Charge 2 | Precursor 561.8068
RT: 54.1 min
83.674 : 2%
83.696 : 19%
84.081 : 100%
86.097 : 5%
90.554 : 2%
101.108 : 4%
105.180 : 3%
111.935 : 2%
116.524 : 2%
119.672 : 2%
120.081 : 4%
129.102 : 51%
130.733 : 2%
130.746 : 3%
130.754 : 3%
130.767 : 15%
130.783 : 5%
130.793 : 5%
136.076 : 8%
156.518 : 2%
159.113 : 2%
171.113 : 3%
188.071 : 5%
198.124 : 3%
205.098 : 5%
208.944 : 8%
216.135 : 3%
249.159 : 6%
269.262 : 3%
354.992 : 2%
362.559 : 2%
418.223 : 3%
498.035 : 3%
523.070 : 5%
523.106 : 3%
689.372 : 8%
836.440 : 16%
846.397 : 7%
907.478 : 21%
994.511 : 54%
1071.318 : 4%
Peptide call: KSAFVRTQW
Match confidence: 99%
Mass error: +0.8 ppm
Intensity explained: 53%
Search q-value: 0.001
Protein: Zinc fingers and homeoboxes protein 1 (ZHX1, Q9UKY1)
Protein positions: 676-684
Protein's organism: Homo sapiens
Measured neutral mass: 1121.599 Da
Stretches of unproven order: V5-Q8
Assignments: 84.08 immonium K-NH3, 994.51 y8, 907.48 y7, 836.44 y6, 689.37 y5, 205.10 y1, 120.08 immonium F, 101.11 a1, 198.12 b2-H2O, 216.14 b2

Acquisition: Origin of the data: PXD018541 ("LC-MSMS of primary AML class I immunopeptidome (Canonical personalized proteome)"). Organism of origin: Homo sapiens. The study sought tumor-specific antigens for an anti-leukemia vaccine by deep profiling of MHC class I-presented peptides from primary acute myeloid leukemia samples of 19 patients. Immunopeptidomes were searched against personalized canonical proteomes derived from each patient's RNA sequencing. One patient sample was expanded as a xenograft tumor in immunodeficient mice. No protease digestion was performed before the peptides were measured. For these measurements the instrument was Q Exactive HF.